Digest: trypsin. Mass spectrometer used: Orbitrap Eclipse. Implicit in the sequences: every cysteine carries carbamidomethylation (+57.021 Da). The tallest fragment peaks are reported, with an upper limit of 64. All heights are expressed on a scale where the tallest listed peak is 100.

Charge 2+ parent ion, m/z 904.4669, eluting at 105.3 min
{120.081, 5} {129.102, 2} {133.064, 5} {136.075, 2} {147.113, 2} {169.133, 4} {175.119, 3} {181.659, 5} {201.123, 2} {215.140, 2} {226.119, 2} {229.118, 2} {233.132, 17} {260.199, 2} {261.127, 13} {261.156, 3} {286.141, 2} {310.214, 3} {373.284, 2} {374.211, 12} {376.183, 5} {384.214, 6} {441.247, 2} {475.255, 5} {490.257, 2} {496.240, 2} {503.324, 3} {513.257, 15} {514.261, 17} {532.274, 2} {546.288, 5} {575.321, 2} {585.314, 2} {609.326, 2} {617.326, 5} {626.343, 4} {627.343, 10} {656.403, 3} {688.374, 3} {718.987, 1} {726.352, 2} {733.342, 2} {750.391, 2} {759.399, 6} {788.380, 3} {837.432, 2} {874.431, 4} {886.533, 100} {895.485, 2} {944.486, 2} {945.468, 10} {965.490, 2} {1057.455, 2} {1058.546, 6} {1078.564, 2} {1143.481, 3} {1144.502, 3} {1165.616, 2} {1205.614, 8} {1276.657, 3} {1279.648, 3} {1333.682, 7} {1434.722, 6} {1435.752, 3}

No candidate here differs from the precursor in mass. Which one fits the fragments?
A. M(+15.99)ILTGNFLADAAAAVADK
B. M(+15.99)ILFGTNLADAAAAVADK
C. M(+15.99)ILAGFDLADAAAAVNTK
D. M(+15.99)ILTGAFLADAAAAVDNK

M(+15.99)ILTGAFLADAAAAVDNK, labeled D.

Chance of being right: 99%
Peak labels:
233.132	a(2)
261.127	b(2)
374.211	b(3)
945.468	y(10)
1205.614	y(12)
1333.682	b(14)
1058.546	y(11)
759.399	y(8)
1434.722	y(15)
617.326	y(6)
475.255	b(4)
546.288	y(5)
376.183	y(3)
120.081	immonium F
874.431	y(9)
1276.657	y(13)
310.214	b(3)-CH4SO
261.156	y(2)
532.274	b(5)
129.102	y(1)-H2O
147.113	y(1)
215.140	int LT
750.391	b(7)
286.141	int AVD